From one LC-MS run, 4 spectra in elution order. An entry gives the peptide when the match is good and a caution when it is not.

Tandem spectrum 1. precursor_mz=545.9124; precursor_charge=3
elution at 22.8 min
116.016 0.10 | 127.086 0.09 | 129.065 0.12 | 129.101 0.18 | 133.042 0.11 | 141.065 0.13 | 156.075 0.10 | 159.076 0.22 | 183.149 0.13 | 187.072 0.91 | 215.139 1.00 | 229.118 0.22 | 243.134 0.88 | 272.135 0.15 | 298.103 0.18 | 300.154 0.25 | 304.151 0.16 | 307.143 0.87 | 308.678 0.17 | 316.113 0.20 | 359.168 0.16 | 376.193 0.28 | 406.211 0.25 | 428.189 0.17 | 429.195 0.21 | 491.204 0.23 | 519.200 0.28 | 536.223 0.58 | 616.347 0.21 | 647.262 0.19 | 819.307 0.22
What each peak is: 307.143 [y2 +C(+57.02)K], 406.211 [y3 +V], 616.347 [y5 +PL], 308.678 [y5^2], 272.135 [b2 +RD], 359.168 [b3 +S], 519.200 [b4 +C(+57.02)], 647.262 [b5 +Q], 819.307 [b7 +GD], 129.101 [y1-H2O], 491.204 [a4], 133.042 [C(cam) immonium]
Proposed sequence: RDSC(+57.02)QGDSGGPLVC(+57.02)K
Posterior probability: 0.99
Elemental formula: C63H106N22O25S2
Theoretical neutral mass: 1634.7141 Da
Residues whose order the peaks leave open: R1-D2, G6-D7, S8-G10, P11-L12, C14-K15

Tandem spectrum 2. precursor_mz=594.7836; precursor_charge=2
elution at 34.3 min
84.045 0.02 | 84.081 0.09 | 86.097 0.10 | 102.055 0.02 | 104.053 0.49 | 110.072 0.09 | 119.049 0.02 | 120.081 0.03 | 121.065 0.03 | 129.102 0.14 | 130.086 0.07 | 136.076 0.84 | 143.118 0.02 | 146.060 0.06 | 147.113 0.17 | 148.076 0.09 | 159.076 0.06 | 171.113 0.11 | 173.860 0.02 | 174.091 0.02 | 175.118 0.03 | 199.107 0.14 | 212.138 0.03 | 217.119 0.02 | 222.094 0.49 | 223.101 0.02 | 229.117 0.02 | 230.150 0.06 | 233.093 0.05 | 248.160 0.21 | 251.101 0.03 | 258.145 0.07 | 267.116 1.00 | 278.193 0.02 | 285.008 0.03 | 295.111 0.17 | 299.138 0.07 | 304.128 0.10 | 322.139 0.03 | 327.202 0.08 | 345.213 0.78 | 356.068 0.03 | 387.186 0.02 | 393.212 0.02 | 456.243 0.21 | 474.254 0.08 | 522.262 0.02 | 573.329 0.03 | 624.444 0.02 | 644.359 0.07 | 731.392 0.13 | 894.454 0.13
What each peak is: 147.113 [y1 +K], 248.160 [y2 +T], 345.213 [y3 +P], 474.254 [y4 +E], 573.329 [y5 +V], 644.359 [y6 +A], 731.392 [y7 +S], 894.454 [y8 +Y], 295.111 [b2 +MY], 129.102 [y1-H2O], 130.086 [y1-NH3], 230.150 [y2-H2O], 327.202 [y3-H2O], 456.243 [y4-H2O], 267.116 [a2], 143.118 [internal-AV-CO], 159.076 [internal-SA], 171.113 [internal-AV], 199.107 [internal-PT], 229.117 [internal-VE], 233.093 [internal-YS-H2O], 251.101 [internal-YS], 258.145 [internal-SAV], 304.128 [internal-YSA-H2O], 322.139 [internal-YSA], 387.186 [internal-SAVE], 84.045 [E-H2O immonium], 84.081 [K-NH3 immonium], 102.055 [E immonium], 104.053 [M immonium], 136.076 [Y immonium]
Proposed sequence: MYYSAVEPTK
Posterior probability: 0.99
Elemental formula: C54H81N11O17S
Theoretical neutral mass: 1187.5533 Da
Protein match: Ceruloplasmin (CP, P00450)
Residues whose order the peaks leave open: M1-Y2

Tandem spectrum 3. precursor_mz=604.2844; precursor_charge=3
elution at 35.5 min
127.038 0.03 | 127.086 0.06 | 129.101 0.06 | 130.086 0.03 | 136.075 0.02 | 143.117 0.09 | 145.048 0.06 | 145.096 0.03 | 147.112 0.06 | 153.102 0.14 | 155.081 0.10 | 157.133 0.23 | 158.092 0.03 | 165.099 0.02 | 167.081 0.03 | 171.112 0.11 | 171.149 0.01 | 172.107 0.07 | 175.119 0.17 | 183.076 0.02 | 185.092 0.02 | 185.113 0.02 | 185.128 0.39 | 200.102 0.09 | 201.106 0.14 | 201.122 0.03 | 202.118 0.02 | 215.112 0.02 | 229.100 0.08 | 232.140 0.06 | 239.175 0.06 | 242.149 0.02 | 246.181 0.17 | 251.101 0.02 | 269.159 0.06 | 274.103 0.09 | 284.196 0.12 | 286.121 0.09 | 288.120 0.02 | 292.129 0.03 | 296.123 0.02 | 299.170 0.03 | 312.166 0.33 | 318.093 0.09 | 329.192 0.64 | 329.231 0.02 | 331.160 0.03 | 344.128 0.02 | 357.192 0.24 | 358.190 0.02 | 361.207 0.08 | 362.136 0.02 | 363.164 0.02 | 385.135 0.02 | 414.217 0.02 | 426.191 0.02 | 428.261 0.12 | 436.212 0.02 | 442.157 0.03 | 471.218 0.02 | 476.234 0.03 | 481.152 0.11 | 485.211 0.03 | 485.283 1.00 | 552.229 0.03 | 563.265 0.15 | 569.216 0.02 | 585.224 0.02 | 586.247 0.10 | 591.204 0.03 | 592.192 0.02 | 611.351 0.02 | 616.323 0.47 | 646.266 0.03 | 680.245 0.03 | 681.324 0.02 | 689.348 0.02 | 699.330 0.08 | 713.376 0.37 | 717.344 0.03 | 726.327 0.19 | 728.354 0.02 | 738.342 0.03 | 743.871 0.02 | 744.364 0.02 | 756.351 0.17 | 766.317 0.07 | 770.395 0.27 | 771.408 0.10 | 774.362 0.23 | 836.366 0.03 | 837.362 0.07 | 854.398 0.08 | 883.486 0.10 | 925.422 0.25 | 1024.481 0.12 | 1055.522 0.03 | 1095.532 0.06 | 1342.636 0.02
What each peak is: no assignments
Proposed sequence: unknown
A peptide near this m/z would explain some peaks: IAVAQYSDDVK, charge 2, m/z 604.81; its peaks: 147.112 [y1], 185.128 [b2], 246.181 [y2], 284.196 [b3], 361.207 [y3], 476.234 [y4], 563.265 [y5], 726.327 [y6], 925.422 [y8], 1095.532 [y10]

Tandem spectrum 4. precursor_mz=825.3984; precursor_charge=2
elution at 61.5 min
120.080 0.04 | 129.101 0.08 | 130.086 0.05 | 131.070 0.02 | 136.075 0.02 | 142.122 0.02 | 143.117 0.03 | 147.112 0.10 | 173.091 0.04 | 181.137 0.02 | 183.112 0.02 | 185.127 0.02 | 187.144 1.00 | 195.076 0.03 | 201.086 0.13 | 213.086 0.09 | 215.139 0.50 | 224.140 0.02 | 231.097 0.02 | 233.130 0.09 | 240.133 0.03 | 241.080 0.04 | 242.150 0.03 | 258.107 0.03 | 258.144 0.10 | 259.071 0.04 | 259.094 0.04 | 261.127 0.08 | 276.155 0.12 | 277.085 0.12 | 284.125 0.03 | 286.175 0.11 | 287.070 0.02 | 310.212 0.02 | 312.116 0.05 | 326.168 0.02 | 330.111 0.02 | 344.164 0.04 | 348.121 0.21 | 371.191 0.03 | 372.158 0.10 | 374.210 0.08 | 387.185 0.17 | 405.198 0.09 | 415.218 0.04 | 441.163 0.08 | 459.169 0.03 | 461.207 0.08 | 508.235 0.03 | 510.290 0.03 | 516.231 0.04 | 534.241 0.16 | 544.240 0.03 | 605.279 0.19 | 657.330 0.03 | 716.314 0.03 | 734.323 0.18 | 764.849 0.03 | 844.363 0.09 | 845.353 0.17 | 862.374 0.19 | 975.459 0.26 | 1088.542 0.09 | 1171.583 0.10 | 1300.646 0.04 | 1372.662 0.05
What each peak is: 147.112 [y1 +K], 276.155 [y2 +E], 405.198 [y3 +E], 534.241 [y4 +E], 605.279 [y5 +A], 734.323 [y6 +E], 862.374 [y7 +Q], 975.459 [y8 +L], 1088.542 [y9 +L], 215.139 [b2 +TL], 286.175 [b3 +A], 415.218 [b4 +E], 129.101 [y1-H2O], 130.086 [y1-NH3], 258.144 [y2-H2O], 387.185 [y3-H2O], 516.231 [y4-H2O], 716.314 [y6-H2O], 844.363 [y7-H2O], 845.353 [y7-NH3], 1171.583 [y10-CH4SO], 544.240 [b5-H2O], 657.330 [b6-H2O], 187.144 [a2], 173.091 [internal-AE-CO], 185.127 [internal-LA], 201.086 [internal-AE], 231.097 [internal-EE-CO], 233.130 [internal-M(+15.99)L-CO], 241.080 [internal-EE-H2O], 242.150 [internal-LQ], 258.107 [internal-QE], 259.094 [internal-EE], 261.127 [internal-M(+15.99)L], 277.085 [internal-EM(+15.99)], 330.111 [internal-AEM(+15.99)-H2O], 348.121 [internal-AEM(+15.99)], 371.191 [internal-LQE], 374.210 [internal-M(+15.99)LL], 459.169 [internal-EAEE], 461.207 [internal-LAEM(+15.99)]
Proposed sequence: TLAEM(+15.99)LLQEAEEEK
Posterior probability: 0.99
Elemental formula: C69H116N16O28S
Theoretical neutral mass: 1648.7866 Da
Protein match: Olfactomedin-like protein 1 (OLFML1, Q6UWY5)
Residues whose order the peaks leave open: T1-L2

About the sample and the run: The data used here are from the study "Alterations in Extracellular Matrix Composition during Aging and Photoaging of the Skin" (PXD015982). Sample organism: Homo sapiens. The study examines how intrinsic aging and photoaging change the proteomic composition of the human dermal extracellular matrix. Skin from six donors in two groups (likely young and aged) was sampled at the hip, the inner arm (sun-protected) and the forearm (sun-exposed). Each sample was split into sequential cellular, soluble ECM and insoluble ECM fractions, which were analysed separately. Cryo-milled skin was extracted step-wise into a cellular fraction (NaCl/CHAPS), a soluble ECM fraction (chaotrope) and an insoluble ECM fraction (CNBr digest). Each fraction was digested by FASP with trypsin and analysed by nanoLC C18 120-min gradient on an LTQ Orbitrap Velos with top-20 CID. Experimental condition: material: skin, forearm (sun-exposed); extract: cellular fraction (NaCl/CHAPS). The peptides come from proteins digested with trypsin. Which instrument? LTQ Orbitrap Velos.